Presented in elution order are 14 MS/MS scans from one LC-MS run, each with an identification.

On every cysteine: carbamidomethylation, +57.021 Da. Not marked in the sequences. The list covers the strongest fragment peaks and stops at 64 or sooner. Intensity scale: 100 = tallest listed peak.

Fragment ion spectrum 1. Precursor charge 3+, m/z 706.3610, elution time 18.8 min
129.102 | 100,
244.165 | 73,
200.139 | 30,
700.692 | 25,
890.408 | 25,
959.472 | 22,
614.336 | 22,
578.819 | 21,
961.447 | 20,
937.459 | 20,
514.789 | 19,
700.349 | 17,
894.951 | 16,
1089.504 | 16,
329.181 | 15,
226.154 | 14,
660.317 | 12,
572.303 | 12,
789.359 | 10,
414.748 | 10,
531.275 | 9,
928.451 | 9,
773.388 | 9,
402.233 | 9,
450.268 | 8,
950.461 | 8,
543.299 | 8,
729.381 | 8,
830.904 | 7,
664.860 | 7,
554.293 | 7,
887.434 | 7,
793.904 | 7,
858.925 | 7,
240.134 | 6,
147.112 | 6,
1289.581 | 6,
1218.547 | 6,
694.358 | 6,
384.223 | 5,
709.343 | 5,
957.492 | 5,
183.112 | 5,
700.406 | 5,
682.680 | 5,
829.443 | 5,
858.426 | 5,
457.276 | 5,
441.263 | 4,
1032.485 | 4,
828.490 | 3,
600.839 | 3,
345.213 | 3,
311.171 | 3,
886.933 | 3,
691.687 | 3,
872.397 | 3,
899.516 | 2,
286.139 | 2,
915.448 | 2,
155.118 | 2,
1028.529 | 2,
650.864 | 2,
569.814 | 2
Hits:
1. AKEKDKKAEGAATEEEGTPK	0.99
Peak labels:
129.10,y1-H2O
147.11,y1
183.11,b2-NH3
200.14,b2
226.15,y2-H2O
244.17,y2
311.17,b3-H2O
329.18,b3
345.21,y3
384.22,y4-H2O
402.23,y4
414.75,b7²⁺
441.26,b8-H2O²⁺
450.27,b8²⁺
457.28,b4
514.79,b9²⁺
531.28,y5
543.30,b10²⁺
554.29,b5-H2O
569.81,b11-H2O²⁺
572.30,b5
578.82,b11²⁺
614.34,b12²⁺
660.32,y6
664.86,b13²⁺
682.68,y19³⁺
700.69,precursor-NH3³⁺
709.34,y14²⁺
729.38,b14²⁺
773.39,y15²⁺
789.36,y7
793.90,b15²⁺
828.49,b7
830.90,y16²⁺
858.43,b16²⁺
858.93,b16²⁺+i
872.40,y8-H2O
886.93,b17²⁺
890.41,y8
894.95,y17²⁺
928.45,b18-H2O²⁺
937.46,b18²⁺
950.46,y18-H2O²⁺
959.47,y18²⁺
961.45,y9
1032.49,y10
1089.50,y11
1218.55,y12
1289.58,y13

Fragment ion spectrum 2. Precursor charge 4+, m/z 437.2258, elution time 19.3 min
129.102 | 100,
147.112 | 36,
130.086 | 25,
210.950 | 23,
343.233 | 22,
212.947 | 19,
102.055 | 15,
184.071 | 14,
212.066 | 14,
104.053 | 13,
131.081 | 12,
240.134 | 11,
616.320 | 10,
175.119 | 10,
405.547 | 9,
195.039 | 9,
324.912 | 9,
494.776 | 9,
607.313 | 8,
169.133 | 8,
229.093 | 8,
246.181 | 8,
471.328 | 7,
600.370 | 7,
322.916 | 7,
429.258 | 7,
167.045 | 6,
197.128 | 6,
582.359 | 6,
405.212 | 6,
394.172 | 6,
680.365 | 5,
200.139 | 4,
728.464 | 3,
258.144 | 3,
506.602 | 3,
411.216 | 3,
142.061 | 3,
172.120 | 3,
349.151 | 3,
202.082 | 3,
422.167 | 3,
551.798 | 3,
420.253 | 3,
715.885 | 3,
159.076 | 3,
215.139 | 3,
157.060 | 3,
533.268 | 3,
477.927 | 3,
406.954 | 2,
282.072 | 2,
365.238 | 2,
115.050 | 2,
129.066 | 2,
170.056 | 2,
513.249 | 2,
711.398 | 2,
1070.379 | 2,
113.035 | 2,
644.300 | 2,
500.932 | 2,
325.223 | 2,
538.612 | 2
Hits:
1. NNSAKENMEKEKPVK	0.99
Peak labels:
102.06,E immonium
104.05,M immonium
129.10,y1-H2O
130.09,y1-NH3
147.11,y1
172.12,y3²⁺
212.07,b2-NH3
229.09,b2
246.18,y2
325.22,y3-H2O
343.23,y3
411.22,y10³⁺
420.25,y7-H2O²⁺
429.26,y7²⁺
471.33,y4
494.78,y8²⁺
506.60,y13³⁺
551.80,y9²⁺
582.36,y5-H2O
600.37,y5
607.31,y10-H2O²⁺
616.32,y10²⁺
644.30,b6
680.37,y11²⁺
715.89,y12²⁺
728.46,y6

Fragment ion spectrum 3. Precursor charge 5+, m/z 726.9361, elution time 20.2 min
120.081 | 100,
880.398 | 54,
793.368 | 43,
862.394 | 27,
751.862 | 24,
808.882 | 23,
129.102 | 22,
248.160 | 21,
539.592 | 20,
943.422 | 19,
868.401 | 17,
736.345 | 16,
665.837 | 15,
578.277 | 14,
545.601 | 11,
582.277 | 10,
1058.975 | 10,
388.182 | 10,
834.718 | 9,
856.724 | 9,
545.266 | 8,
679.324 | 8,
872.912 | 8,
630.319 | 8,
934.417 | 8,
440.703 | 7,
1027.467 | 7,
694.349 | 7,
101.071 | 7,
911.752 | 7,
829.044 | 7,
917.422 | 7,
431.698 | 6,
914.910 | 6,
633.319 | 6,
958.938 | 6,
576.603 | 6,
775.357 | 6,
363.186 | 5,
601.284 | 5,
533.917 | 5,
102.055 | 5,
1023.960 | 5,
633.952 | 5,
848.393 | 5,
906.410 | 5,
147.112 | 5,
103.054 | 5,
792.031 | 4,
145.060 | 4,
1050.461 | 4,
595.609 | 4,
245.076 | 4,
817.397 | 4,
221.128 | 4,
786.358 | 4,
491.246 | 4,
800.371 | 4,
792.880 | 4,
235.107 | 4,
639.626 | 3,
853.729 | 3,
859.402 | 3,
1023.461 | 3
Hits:
1. KSSSKDSRPSQAAGDNQGDEAKEQTFSGGTSQDTK selected as M+1	0.90
Peak labels:
101.07,Q immonium
102.06,E immonium
120.08,F immonium
129.10,y1-H2O
145.06,int SG
147.11,y1
235.11,int FS
245.08,int DE
248.16,y2
363.19,y3
388.18,y8-H2O²⁺
431.70,y9-H2O²⁺
440.70,y9²⁺
491.25,y4
539.59,b16³⁺
578.28,y5
582.28,b17³⁺
601.28,b18³⁺
630.32,b12²⁺
633.32,b6
639.63,b19³⁺
665.84,b13²⁺
679.32,y6
694.35,b14²⁺
736.35,y7
751.86,b15²⁺
775.36,y8-H2O
792.03,b23³⁺
792.88,y15²⁺
793.37,y8
800.37,b16-NH3²⁺
808.88,b16²⁺
834.72,b24³⁺
848.39,y16-H2O²⁺
862.39,y9-H2O
868.40,b25³⁺
872.91,b17²⁺
880.40,y9
914.91,y17²⁺
917.42,b26³⁺
934.42,y18-H2O²⁺
943.42,y18²⁺
958.94,b19²⁺
1023.46,b20²⁺
1023.96,b20²⁺+i
1027.47,y10
1050.46,b21-NH3²⁺
1058.98,b21²⁺

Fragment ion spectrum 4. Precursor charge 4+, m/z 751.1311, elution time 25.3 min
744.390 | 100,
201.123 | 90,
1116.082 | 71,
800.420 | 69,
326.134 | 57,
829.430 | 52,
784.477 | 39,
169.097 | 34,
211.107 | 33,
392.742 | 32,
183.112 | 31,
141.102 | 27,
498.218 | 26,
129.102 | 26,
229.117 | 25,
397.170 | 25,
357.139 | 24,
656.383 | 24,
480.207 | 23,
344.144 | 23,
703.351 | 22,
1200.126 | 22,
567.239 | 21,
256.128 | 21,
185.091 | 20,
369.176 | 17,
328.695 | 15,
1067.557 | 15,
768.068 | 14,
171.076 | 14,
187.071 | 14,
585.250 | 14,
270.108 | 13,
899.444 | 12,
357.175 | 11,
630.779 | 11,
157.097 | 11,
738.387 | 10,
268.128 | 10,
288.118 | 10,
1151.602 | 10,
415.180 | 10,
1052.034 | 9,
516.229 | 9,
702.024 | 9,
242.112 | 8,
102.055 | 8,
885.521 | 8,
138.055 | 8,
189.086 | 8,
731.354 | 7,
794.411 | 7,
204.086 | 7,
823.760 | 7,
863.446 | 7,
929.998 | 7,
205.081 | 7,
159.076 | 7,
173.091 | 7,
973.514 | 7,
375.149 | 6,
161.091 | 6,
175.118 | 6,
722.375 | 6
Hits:
1. EVDATSPAPSTSSTVKTEGAEATPGAQKRK	0.90
Peak labels:
102.06,a1
129.10,y1-H2O
141.10,int PA-CO
157.10,int SP-CO
159.08,int DA-CO
161.09,int TS-CO
169.10,int PA
171.08,int TS-H2O
173.09,int AT
185.09,int SP
187.07,int DA
189.09,int TS
201.12,a2
211.11,b2-H2O
229.12,b2
256.13,int SPA
270.11,int DAT-H2O
288.12,int DAT
326.13,b3-H2O
344.14,b3
357.18,int ATSP
375.15,int DATS
392.74,y7²⁺
397.17,b4-H2O
415.18,b4
498.22,b5-H2O
516.23,b5
585.25,b6-H2O
722.38,y14²⁺
744.39,y22³⁺
768.07,y23³⁺
784.48,y7
800.42,y24³⁺
829.43,y25³⁺
885.52,y8
930.00,y18²⁺
973.51,y19²⁺
1067.56,y21²⁺
1116.08,y22²⁺
1151.60,y23²⁺
1200.13,y24²⁺

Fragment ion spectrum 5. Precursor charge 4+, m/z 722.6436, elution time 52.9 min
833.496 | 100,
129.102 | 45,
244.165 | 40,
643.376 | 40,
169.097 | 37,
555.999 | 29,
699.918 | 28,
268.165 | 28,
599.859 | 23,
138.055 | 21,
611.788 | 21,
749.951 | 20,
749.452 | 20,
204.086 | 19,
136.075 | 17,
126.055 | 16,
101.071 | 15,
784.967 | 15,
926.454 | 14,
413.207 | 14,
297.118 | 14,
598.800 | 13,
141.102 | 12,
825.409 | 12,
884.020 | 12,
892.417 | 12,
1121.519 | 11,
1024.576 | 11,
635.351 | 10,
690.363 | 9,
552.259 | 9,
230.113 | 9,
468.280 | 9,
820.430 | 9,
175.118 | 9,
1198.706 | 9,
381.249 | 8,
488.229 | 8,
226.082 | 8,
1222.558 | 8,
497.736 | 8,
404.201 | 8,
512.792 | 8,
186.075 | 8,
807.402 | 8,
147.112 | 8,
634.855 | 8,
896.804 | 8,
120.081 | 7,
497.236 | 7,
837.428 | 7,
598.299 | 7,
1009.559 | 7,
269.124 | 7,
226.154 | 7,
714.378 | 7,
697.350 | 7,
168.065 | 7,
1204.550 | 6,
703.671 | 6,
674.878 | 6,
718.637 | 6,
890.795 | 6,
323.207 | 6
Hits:
1. [-17.0265]-QNAPPKGTDTQTPAVLSPSKTQATLKPK	0.90
Peak labels:
101.07,Q immonium
129.10,y1-H2O
141.10,int AP-CO
147.11,y1
169.10,int AP
226.08,b2
226.15,y2-H2O
230.11,int TQ
244.17,y2
268.17,int PAV
269.12,a3
297.12,b3
323.21,int PPK
381.25,int PAVL
468.28,int PAVLS
488.23,b10-H2O²⁺
497.24,b10²⁺
497.74,b10²⁺+i
552.26,b11-H2O²⁺
556.00,y16³⁺
599.86,y11²⁺
611.79,b12²⁺
643.38,y12²⁺
699.92,y13²⁺
749.45,y14²⁺
749.95,y14²⁺+i
784.97,y15²⁺
833.50,y16²⁺
884.02,y17²⁺
892.42,b9
1121.52,b11
1198.71,y11
1204.55,b12-H2O
1222.56,b12

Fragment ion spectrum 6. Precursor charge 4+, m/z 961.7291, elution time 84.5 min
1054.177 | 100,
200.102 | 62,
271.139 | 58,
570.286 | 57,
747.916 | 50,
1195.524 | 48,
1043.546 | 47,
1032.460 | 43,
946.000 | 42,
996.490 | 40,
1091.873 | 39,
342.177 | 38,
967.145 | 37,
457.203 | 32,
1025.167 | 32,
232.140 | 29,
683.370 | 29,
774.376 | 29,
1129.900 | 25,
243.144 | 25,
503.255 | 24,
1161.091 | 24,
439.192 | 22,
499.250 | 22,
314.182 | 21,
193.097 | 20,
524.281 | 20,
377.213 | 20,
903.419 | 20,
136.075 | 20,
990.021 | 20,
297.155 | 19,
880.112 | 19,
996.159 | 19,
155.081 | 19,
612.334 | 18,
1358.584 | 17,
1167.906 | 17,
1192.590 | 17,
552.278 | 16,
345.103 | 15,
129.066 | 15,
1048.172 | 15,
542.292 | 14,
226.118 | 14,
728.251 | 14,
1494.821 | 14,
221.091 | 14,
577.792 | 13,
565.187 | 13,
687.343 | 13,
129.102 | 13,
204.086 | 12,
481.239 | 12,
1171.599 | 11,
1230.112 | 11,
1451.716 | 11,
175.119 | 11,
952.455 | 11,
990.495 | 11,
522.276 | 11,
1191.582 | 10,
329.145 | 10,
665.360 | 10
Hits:
1. GAAAADLLSSSPESQHGGTQSPGGGQPLLQPTKVDAAEGR selected as M+1	0.90
Peak labels:
129.07,b2
155.08,int PG
175.12,y1
200.10,b3
226.12,int QP
232.14,y2
243.14,a4
271.14,b4
314.18,a5
329.15,int AAAD
342.18,b5
439.19,b6-H2O
457.20,b6
503.26,y5
522.28,y10²⁺
542.29,a7
552.28,b7-H2O
570.29,b7
577.79,y11-NH3²⁺
612.33,int PTKVDA
665.36,b8-H2O
683.37,b8
747.92,y14²⁺
946.00,y19²⁺
967.15,y29³⁺
996.16,y30³⁺
996.49,y30³⁺+i
1025.17,y31³⁺
1043.55,y10
1054.18,y32³⁺
1091.87,y33³⁺
1161.09,y24²⁺
1167.91,y35³⁺
1171.60,y11
1191.58,y36³⁺
1494.82,y14

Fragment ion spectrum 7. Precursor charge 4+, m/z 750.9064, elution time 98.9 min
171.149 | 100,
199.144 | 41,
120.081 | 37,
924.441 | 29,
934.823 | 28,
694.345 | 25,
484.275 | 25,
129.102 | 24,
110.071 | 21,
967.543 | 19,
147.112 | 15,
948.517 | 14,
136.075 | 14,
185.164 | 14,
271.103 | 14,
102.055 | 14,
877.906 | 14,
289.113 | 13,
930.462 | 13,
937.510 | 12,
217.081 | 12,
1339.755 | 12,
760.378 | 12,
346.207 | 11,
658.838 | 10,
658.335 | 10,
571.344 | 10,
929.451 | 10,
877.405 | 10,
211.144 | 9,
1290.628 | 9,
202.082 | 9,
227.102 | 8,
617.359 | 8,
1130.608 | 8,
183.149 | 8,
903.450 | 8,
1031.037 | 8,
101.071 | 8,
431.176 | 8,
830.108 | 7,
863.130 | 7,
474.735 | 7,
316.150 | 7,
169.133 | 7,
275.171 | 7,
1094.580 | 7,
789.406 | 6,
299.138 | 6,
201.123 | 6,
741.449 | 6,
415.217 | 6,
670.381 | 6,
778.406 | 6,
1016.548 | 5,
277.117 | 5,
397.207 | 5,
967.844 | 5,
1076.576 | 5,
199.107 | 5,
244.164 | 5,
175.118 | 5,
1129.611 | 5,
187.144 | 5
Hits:
1. VVSEVDIAKADPAAASHPLLLNGDATVAQK	0.90
Peak labels:
101.07,Q immonium
102.06,E immonium
110.07,H immonium
129.10,y1-H2O
147.11,y1
171.15,a2
199.14,b2
275.17,y2
316.15,int VSE
346.21,y3
397.21,b4-H2O
415.22,b4
431.18,int SEVD
617.36,y6
670.38,y13²⁺
789.41,y8
903.45,y9
934.82,y28³⁺
937.51,y19²⁺
967.84,y29³⁺
1094.58,y22²⁺
1129.61,y11
1339.76,y13

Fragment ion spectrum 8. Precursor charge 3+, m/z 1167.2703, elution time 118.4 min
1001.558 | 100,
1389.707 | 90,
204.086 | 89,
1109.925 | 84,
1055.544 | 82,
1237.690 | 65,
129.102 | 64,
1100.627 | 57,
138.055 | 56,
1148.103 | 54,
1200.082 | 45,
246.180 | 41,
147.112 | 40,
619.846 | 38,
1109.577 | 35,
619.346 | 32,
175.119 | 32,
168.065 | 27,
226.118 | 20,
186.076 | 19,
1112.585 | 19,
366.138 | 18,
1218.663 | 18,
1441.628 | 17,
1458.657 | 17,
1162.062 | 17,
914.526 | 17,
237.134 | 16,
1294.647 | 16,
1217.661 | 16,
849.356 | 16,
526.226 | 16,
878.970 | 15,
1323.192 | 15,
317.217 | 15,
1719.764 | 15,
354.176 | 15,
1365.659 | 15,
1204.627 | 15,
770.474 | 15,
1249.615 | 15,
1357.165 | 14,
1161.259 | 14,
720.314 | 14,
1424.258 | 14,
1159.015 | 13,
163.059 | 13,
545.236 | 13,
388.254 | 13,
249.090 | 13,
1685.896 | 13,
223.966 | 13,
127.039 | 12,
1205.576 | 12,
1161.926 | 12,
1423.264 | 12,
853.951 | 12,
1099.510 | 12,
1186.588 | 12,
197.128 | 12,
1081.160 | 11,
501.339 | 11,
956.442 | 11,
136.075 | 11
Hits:
1. GDPQQQSITHIAIPQEAYNAVHVSGSPTALAAVK selected as M+1	0.90
Peak labels:
129.10,y1-H2O
136.08,Y immonium
147.11,y1
226.12,int PQ
237.13,int VH
246.18,y2
317.22,y3
354.18,int PQQ
388.25,y4
501.34,y5
526.23,b5
619.35,y13²⁺
619.85,y13²⁺+i
770.47,y8
914.53,y10
1001.56,y11
1055.54,y21²⁺
1100.63,y12
1109.58,y32³⁺
1161.26,precursor-NH3³⁺
1200.08,b22²⁺
1205.58,b11
1237.69,y13
1249.62,b23²⁺
1323.19,y26²⁺
1389.71,b13
1423.26,y28²⁺

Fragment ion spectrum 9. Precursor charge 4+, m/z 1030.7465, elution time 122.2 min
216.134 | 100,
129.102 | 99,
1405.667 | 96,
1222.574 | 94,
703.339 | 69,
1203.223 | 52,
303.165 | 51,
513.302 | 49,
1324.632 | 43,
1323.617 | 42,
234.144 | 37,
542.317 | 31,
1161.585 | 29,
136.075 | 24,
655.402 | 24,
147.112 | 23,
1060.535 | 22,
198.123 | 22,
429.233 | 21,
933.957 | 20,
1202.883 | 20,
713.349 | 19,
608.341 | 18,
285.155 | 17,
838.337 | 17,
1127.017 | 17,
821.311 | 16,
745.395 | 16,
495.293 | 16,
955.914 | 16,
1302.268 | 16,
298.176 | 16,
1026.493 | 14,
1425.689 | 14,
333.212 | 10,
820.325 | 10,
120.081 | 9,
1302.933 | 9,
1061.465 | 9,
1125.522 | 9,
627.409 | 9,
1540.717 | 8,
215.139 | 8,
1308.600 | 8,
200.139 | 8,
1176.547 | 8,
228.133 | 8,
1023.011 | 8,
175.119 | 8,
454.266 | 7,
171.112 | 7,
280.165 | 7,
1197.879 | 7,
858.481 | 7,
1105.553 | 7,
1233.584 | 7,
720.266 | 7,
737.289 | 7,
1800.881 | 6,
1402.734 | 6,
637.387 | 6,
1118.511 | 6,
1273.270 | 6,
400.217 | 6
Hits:
1. SKSPLPPEEEAKDEEEDQTLVNLDTYTSDLHFQVSK selected as M+1	0.90
Peak labels:
120.08,F immonium
129.10,y1-H2O
136.08,Y immonium
147.11,y1
198.12,b2-H2O
200.14,int AK
215.14,int TL
216.13,b2
228.13,int NL
234.14,y2
280.17,int SPL-H2O
285.16,b3-H2O
298.18,int SPL
303.17,b3
333.21,y3
400.22,b4
495.29,b5-H2O
513.30,b5
608.34,y5
713.35,y12²⁺
745.40,y6
858.48,y7
933.96,y16²⁺
955.91,b17²⁺
1060.54,y9
1061.47,b19-H2O²⁺
1118.51,b20-NH3²⁺
1125.52,b30³⁺
1127.02,b20²⁺
1161.59,y10
1176.55,b21²⁺
1202.88,y31³⁺
1203.22,y31³⁺+i
1233.58,b22²⁺
1324.63,y11
1425.69,y12
1540.72,y13

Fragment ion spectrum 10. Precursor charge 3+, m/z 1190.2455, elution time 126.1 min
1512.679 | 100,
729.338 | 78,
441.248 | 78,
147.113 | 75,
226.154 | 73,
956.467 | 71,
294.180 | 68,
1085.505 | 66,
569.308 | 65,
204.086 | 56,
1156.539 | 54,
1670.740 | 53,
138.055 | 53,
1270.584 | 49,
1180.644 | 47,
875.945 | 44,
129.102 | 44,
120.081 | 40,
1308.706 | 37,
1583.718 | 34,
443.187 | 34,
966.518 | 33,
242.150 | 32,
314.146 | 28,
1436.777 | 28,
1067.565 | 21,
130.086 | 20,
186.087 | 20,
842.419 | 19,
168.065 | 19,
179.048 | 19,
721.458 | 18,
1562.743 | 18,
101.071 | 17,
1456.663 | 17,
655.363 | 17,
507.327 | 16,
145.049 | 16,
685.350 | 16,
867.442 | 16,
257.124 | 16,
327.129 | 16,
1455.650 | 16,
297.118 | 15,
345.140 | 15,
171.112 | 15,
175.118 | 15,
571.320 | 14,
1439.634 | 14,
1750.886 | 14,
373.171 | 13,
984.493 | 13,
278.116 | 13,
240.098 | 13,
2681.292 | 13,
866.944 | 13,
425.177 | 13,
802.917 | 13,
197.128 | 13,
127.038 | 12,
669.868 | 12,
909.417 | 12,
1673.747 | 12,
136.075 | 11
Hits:
1. VASDSPKPALTLQQGQEFSAGGQNAENLCQFFK selected as M+1	0.90
Peak labels:
101.07,Q immonium
120.08,F immonium
129.10,y1-H2O
130.09,y1-NH3
147.11,y1
171.11,b2
186.09,int QG
226.15,int PK
242.15,int LQ
257.12,int QQ
294.18,y2
314.15,int QQG
373.17,b4
441.25,y3
443.19,int QGQE
507.33,int PKPAL
569.31,y4
685.35,b7
729.34,y5
802.92,b16-NH3²⁺
842.42,y6
866.94,b17-H2O²⁺
867.44,b17-NH3²⁺
875.95,b17²⁺
909.42,y16²⁺
956.47,y7
966.52,b10
984.49,b19-NH3²⁺
1067.57,b11
1085.51,y8
1156.54,y9
1180.64,b12
1270.58,y10
1308.71,b13
1436.78,b14
1455.65,y12
1456.66,y12+i
1512.68,y13
1583.72,y14
1670.74,y15
1750.89,b17

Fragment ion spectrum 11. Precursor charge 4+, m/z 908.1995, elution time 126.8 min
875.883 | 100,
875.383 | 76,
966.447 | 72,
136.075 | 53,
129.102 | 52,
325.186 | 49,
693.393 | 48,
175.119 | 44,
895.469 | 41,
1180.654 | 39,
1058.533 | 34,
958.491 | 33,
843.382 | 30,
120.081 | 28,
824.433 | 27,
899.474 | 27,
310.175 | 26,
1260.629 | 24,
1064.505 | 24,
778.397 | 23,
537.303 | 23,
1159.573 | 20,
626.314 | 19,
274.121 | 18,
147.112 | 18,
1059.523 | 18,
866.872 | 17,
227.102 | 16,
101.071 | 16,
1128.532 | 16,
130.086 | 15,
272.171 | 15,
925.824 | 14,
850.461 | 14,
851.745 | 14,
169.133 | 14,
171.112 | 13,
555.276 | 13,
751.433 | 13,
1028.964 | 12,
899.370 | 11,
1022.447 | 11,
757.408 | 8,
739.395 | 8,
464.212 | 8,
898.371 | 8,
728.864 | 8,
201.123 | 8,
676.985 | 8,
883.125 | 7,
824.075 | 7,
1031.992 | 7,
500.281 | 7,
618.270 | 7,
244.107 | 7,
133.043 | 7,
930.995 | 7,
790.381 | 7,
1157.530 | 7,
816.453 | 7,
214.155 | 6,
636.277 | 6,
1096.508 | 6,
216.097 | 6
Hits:
1. SGKGAVTSEALKDPDVCTDPVQLTTYAMGVNIYK selected as M+1	0.85
2. SGKGAVTSEALKDPDVCTDPVQ[+0.9840]LTTYAMGVNIYK	0.05
Deamidation and a 13C precursor both add about 1 Da.
Peak labels for the first candidate:
101.07,Q immonium
129.10,y1-H2O
130.09,y1-NH3
133.04,C(cam) immonium
136.08,Y immonium
147.11,y1
310.18,y2
325.19,int PVQ
500.28,b6
537.30,y4
676.99,b20³⁺
693.39,y6
728.86,b15²⁺
778.40,b16²⁺
790.38,b23³⁺
824.08,b24³⁺
824.43,y7
895.47,y8
966.45,b19²⁺
1058.53,y9
1064.51,b21²⁺
1128.53,b22²⁺
1159.57,y10
1260.63,y11

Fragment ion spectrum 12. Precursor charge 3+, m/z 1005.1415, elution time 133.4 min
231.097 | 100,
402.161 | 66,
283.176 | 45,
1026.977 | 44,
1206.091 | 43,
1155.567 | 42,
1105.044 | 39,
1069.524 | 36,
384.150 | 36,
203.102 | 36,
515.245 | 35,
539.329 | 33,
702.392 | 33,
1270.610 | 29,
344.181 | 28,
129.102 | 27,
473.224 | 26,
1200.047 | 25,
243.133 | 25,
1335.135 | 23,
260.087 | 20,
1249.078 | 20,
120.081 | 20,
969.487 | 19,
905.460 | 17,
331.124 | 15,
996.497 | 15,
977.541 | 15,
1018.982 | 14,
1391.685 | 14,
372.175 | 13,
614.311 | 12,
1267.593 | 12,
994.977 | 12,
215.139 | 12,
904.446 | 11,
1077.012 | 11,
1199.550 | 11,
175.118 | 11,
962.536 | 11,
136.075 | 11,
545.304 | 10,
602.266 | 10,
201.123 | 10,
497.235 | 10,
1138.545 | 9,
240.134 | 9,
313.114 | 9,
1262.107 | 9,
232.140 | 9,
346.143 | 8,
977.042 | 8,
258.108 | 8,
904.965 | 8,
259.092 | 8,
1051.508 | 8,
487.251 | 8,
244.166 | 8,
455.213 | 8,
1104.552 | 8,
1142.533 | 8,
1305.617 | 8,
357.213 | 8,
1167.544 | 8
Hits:
1. TELEETTAEAEEEIQALTAHRDEIQR selected as M+1	0.90
Peak labels:
175.12,y1
203.10,a2
231.10,b2
344.18,b3
357.21,int ALTA
372.18,int ELE
455.21,b4-H2O
473.22,b4
545.30,y4
602.27,b5
904.97,y15²⁺
905.46,y15²⁺+i
969.49,y16²⁺
996.50,y17-NH3²⁺
1069.52,y18²⁺
1105.04,y19²⁺
1155.57,y20²⁺
1206.09,y21²⁺
1262.11,y22-NH3²⁺
1270.61,y22²⁺
1335.14,y23²⁺
1391.69,y24²⁺

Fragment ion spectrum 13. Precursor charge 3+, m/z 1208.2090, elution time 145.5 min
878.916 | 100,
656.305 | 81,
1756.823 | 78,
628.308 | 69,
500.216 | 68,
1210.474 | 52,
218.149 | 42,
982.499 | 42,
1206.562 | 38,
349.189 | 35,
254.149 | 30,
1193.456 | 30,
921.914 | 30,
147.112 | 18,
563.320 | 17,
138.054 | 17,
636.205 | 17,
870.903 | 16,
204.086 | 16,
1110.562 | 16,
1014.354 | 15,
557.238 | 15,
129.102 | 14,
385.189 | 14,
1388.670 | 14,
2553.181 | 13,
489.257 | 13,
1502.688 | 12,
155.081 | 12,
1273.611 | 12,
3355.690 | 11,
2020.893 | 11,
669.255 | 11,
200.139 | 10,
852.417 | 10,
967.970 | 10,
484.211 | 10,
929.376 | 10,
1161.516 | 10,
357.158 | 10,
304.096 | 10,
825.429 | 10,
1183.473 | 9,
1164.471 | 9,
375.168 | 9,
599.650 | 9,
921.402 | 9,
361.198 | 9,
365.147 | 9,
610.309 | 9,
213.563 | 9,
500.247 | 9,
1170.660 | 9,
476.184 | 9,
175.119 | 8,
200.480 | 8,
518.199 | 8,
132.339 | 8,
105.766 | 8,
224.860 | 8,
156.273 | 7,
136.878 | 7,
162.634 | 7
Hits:
1. CWSSDTYNPVPGVMDGVPSANNYQGGFGTTLMAK selected as M+1	0.90
Peak labels:
129.10,y1-H2O
147.11,y1
155.08,int PG
200.14,y2-H2O
218.15,y2
254.15,int VPG
304.10,int MDG
349.19,y3
361.20,y7²⁺
385.19,int PGVM
484.21,int PSANN
500.22,int PGVMD
557.24,int PGVMDG
563.32,y5
628.31,y12-H2O²⁺
636.21,b5
878.92,y17²⁺
982.50,y10
1014.35,b8
1110.56,y11
1193.46,b10-NH3
1206.56,y24²⁺
1210.47,b10
1273.61,y12
1756.82,y17

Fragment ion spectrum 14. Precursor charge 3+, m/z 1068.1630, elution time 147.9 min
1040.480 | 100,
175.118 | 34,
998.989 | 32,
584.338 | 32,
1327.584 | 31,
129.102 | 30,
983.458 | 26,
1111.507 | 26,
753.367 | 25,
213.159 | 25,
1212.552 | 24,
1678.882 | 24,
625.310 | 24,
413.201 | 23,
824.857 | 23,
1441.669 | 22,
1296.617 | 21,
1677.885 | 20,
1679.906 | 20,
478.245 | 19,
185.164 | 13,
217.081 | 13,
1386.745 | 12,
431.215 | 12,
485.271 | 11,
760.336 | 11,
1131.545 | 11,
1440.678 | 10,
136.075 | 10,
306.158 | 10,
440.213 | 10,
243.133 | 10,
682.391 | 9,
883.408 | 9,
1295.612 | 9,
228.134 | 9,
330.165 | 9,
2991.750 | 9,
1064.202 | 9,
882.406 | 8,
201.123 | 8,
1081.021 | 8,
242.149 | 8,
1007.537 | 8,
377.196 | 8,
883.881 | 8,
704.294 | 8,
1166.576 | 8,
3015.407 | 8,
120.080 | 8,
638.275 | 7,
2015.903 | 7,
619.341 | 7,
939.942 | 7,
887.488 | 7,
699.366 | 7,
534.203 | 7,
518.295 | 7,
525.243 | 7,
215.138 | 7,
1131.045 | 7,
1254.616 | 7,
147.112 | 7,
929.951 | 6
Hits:
1. KQVEVDCQQCMLEILDTAGTEQFTAMR selected as M+1	0.90
Peak labels:
120.08,b2-H2O²⁺
175.12,y1
215.14,int LE-CO
217.08,int DT
228.13,int QV
243.13,int LE
306.16,y2
330.17,int LDT
377.20,y3
478.25,y4
485.27,b4
534.20,int CMLE
584.34,b5
625.31,y5
638.28,b10²⁺
699.37,b6
753.37,y6
760.34,b12²⁺
824.86,b13²⁺
882.41,y7
883.41,y7+i
983.46,y8
1040.48,y9
1111.51,y10
1212.55,y11
1327.58,y12
1440.68,y13
1441.67,y13+i

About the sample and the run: The sample was taken from Homo sapiens. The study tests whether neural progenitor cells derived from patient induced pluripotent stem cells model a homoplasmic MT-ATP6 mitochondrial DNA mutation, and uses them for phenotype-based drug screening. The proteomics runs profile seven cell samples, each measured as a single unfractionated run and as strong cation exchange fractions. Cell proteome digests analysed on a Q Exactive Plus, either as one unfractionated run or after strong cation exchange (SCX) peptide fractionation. Recorded for this sample: method: strong cation exchange fractionation; extract: strong cation exchange peptide fraction; fraction: SCX fraction 5. Proteins were proteolysed with trypsin. Acquired with HCD fragmentation.